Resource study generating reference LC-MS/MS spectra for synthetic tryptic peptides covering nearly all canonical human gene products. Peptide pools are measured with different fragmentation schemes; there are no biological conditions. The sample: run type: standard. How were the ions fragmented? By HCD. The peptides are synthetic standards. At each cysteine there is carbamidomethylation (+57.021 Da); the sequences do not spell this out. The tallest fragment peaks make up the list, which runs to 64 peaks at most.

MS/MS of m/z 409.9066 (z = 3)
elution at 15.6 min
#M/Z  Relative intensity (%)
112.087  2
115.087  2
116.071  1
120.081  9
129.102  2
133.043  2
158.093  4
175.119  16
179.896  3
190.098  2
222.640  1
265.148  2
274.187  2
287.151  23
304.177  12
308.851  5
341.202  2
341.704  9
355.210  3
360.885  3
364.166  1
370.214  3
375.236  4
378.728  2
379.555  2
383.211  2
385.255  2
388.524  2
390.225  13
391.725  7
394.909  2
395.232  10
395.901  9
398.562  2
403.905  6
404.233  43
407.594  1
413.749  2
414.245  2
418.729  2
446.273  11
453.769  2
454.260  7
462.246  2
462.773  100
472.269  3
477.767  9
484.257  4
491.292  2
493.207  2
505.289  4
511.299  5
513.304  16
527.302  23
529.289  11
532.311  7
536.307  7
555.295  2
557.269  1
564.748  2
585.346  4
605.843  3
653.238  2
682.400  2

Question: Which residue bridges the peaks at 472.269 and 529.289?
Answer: The gap equals 57.020 and corresponds to glycine (G), which has a residue mass of 57.021.

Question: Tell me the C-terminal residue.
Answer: That is arginine (R).

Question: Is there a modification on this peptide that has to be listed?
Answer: Nope.

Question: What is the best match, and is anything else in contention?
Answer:
#1 FRPAGPRATVR	99%

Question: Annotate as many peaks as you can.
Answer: {"y9²⁺": 462.773, "prec-NH3³⁺": 404.233, "b10²⁺": 527.302, "b2-NH3": 287.151, "y1": 175.119, "b2": 304.177, "b5": 529.289, "y4": 446.273, "y6-NH3²⁺": 341.704, "b9²⁺": 477.767, "immonium F": 120.081, "y10-NH3²⁺": 532.311, "b7²⁺": 391.725, "b4-H2O": 454.260, "prec-H2O³⁺": 403.905, "y9³⁺": 308.851, "y3": 375.236, "y1-NH3": 158.093, "y5-NH3": 585.346, "y10³⁺": 360.885, "b4": 472.269, "y7-NH3²⁺": 370.214, "y8²⁺": 414.245, "b7-NH3²⁺": 383.211, "y6-NH3": 682.400, "y2": 274.187, "b5²⁺": 265.148, "immonium R-NH3": 112.087, "b8-NH3²⁺": 418.729, "y7²⁺": 378.728, "y9-H2O²⁺": 453.769}